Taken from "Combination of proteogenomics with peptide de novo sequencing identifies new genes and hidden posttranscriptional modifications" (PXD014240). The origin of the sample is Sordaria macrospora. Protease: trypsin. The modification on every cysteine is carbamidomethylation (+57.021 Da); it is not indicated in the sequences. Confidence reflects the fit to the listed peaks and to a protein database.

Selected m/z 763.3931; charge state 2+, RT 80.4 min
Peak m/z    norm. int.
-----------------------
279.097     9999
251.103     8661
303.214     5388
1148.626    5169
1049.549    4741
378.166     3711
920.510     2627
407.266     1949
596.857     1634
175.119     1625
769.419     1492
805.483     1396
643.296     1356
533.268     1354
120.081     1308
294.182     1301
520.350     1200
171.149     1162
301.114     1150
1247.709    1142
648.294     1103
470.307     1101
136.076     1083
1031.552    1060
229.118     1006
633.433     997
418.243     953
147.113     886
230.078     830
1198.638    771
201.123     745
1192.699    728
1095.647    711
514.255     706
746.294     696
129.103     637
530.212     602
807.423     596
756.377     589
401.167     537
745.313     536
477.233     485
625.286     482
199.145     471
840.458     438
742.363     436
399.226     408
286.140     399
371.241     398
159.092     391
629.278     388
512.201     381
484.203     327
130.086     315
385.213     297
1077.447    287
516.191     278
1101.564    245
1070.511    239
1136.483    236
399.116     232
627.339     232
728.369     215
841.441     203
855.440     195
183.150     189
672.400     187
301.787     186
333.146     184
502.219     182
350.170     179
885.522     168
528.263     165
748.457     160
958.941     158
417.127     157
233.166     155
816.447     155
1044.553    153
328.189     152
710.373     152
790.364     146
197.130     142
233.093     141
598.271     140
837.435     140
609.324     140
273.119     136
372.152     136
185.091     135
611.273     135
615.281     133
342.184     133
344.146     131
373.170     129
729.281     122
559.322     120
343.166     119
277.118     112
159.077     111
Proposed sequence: DYVVEDGDIILFK 99%
PTMs: none | Chemical formula: C71H108N14O23 | Precursor error: +0.3 ppm | Explained intensity: 60% | Cleavages seen: 11 of 12 | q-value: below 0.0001 | From protein: Obg-like ATPase 1 (SMACR_04940, A0A8S8ZFH1) | Location: 584-596
Peak identities:
120.081,immonium F
129.103,y1-18
130.086,y1-17
136.076,immonium Y
147.113,y1
171.149,internal-VV-28
199.145,internal-VV
201.123,internal-VE-28
229.118,internal-VE
251.103,a2
279.097,b2
286.140,internal-GDI
294.182,y2
328.189,internal-VVE
344.146,internal-VED
350.170,a3
378.166,b3
399.226,internal-GDII
401.167,internal-VEDG
407.266,y3
417.127,internal-EDGD
477.233,b4
520.350,y4
633.433,y5
748.457,y6
805.483,y7
920.510,y8
1031.552,y9-18
1049.549,y9
1148.626,y10
Further peaks fit a co-eluting peptide: DSDPPLVLGGDLNSTPTDLAYK, charge 3, m/z 763.38; its peaks: b5 512.201, y5 609.324, b6 625.286, y6 710.373, y7 807.423, b8 837.435